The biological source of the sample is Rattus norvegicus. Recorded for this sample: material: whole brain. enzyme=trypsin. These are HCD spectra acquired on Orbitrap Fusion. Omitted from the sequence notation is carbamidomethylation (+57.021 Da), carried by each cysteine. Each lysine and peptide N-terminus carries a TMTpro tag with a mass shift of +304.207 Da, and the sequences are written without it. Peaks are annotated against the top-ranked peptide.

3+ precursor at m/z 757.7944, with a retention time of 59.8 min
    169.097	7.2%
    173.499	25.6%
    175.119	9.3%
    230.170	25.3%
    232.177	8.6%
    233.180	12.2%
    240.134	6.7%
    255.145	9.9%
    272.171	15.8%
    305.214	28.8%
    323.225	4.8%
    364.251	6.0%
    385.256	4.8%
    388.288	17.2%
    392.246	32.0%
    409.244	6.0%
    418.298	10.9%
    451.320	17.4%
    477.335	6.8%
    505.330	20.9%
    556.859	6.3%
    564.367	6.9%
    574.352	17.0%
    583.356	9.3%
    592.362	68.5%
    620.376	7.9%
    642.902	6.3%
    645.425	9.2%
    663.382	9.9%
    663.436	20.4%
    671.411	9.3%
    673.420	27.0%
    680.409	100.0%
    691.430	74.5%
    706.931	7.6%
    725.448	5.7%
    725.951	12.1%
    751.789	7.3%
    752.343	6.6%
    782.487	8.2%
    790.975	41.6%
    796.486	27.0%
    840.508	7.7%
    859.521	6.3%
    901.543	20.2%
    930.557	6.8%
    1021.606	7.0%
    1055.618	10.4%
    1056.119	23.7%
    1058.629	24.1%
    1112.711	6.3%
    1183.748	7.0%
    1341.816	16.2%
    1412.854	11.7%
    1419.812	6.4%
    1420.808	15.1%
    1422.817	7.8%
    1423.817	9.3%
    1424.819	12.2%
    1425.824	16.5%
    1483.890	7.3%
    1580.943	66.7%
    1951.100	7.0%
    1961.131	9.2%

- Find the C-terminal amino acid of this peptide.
  Residue: arginine (R).

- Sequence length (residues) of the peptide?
  It has 17 residues.

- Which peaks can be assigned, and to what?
  175.119 = y1; 272.171 = y2; 385.256 = y3; 583.356 = y5; 680.409 = y6; 1112.711 = y7; 556.859 = y7^2; 1183.748 = y8; 642.902 = y9^2; 1341.816 = y10; 671.411 = y10^2; 1412.854 = y11; 706.931 = y11^2; 1483.890 = y12; 1580.943 = y13; 790.975 = y13^2; 840.508 = y14^2; 392.246 = b1; 505.330 = b2; 592.362 = b3; 691.430 = b4; 859.521 = b6; 930.557 = b7; 796.486 = b11^2; 255.145 = y2-17; 663.382 = y6-17; 574.352 = b3-18; 673.420 = b4-18; 364.251 = a1; 477.335 = a2; 564.367 = a3; 663.436 = a4; 751.789 = prec-18^3; 169.097 = internal-PA; 240.134 = internal-PAA; 409.244 = internal-PPTL; 305.214 = tag ion

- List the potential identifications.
  - SLSVPAAGTAKPPTLPR 0.99

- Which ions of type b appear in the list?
  b1, b2, b3, b4, b6, b7 and b11.

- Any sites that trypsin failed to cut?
  None present.